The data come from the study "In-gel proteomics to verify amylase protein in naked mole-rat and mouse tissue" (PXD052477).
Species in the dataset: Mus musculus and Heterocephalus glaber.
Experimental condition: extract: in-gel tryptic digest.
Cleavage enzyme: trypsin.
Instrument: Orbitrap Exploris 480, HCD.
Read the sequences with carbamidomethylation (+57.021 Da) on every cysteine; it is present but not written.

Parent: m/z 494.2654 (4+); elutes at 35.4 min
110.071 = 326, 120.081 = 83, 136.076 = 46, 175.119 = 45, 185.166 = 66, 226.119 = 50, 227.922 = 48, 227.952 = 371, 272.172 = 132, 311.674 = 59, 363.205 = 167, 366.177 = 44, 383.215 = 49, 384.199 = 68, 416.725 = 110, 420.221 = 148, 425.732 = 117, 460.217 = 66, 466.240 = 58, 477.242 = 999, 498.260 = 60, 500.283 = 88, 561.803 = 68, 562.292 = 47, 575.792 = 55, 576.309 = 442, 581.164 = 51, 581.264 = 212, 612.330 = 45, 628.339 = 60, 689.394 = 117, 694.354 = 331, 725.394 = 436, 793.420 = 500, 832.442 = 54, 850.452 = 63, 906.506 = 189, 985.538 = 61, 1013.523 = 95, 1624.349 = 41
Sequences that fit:
1. ARDHGLLSYHVPQVEPR, probability 0.99
Elemental formula: C87H136N28O25; Calculated monoisotopic mass: 1973.0231 Da; Precursor mass error: +4.7 ppm; Share of listed intensity explained: 32%; Bond coverage: 8 of 16; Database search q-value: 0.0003; Observed mass: 1973.032 Da
What each peak is: 725.394 [y6]; 110.071 [Imm-H]; 363.205 [y6++]; 272.172 [y2]; 425.732 [b8++]; 416.725 [b8-H2O++]; 1013.523 [b9]; 500.283 [y4]; 384.199 [b10+++]; 850.452 [b8]; 628.339 [y5]; 498.260 [b9-H2O++]; 575.792 [b10++]; 832.442 [b8-H2O]; 136.076 [Imm-Y]; 175.119 [y1]
Further peaks fit a co-eluting peptide: SQIHDIVLVGGSTR [z=3] - 420.221 [y4]; 466.240 [b4]; 477.242 [y5]; 576.309 [y6]; 581.264 [b5]; 689.394 [y7]; 694.354 [b6]; 793.420 [b7]; 906.506 [b8]